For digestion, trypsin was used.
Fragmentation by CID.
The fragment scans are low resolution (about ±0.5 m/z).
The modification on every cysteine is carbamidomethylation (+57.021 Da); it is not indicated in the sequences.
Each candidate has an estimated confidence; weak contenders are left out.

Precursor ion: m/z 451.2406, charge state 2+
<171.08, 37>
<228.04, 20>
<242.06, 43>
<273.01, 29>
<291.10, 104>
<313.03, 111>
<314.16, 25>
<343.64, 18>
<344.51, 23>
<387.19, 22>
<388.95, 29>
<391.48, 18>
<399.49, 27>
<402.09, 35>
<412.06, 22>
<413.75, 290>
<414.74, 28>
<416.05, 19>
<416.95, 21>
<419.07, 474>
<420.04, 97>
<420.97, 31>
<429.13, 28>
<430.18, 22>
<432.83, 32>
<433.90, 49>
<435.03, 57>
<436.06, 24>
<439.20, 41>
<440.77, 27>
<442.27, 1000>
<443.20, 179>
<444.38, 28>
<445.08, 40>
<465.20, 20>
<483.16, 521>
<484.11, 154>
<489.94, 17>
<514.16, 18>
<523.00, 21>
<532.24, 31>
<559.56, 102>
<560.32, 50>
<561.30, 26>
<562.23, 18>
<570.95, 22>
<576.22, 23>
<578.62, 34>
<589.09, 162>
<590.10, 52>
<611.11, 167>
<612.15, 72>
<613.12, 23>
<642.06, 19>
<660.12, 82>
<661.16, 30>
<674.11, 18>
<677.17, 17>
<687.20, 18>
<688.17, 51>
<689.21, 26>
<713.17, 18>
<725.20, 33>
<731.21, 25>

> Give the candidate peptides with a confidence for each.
{"GIAAGLQNTG": "very high, 99%"}

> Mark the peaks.
442.27 = precursor-H2O++, 483.16 = b6, 419.07 = y4, 611.11 = b7, 589.09 = y6, 484.11 = b6 iso1, 313.03 = b4, 291.10 = y3, 420.04 = y4 iso1, 660.12 = y7, 612.15 = b7 iso1, 590.10 = y6 iso1, 242.06 = b3, 171.08 = b2, 402.09 = y4-NH3, 725.20 = b8, 532.24 = y5, 661.16 = y7 iso1, 273.01 = y3-H2O, 731.21 = y8

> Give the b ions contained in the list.
b2, b3, b4, b6, b7 and b8.

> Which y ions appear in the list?
y3, y4, y5, y6, y7 and y8.

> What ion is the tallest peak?
The m/z 442.27 peak is precursor-H2O++, meaning the whole peptide after loss of water.

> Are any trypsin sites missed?
None.